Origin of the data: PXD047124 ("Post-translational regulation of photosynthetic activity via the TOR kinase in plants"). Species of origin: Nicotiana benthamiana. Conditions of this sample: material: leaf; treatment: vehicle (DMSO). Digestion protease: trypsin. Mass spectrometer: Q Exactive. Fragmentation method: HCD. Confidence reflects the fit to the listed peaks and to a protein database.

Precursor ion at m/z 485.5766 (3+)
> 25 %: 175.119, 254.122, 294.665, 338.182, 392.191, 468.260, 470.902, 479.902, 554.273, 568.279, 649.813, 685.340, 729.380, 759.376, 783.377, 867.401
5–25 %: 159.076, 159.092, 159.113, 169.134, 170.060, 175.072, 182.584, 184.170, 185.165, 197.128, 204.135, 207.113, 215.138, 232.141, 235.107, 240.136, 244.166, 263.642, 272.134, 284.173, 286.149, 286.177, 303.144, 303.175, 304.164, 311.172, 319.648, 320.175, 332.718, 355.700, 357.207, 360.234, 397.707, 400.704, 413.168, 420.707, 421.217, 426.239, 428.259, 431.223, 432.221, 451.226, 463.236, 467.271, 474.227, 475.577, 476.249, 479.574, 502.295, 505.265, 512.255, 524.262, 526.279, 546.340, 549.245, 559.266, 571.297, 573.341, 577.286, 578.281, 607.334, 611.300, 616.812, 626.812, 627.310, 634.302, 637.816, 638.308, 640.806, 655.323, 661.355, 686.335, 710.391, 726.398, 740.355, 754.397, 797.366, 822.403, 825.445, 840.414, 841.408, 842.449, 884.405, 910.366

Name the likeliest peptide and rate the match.
YRSFTPDRQER - 0.99

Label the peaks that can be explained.
175.119 y1+; 304.164 y2+; 432.221 y3+; 294.665 y4++; 400.704 y6++; 451.226 y7++; 568.279 y9++; 431.223 y10+++; 320.175 b2+; 554.273 b4+; 655.323 b5+; 867.401 b7+; 512.255 b8++; 640.806 b10++; 286.149 y2-H2O+; 571.297 y4-NH3+; 685.340 y5-H2O+; 783.377 y6-NH3+; 392.191 y6-NH3++; 637.816 y10-NH3++; 303.144 b2-NH3+; 319.648 b5-NH3++; 526.279 a4+; 479.574 p-H2O+++; 479.902 p-NH3+++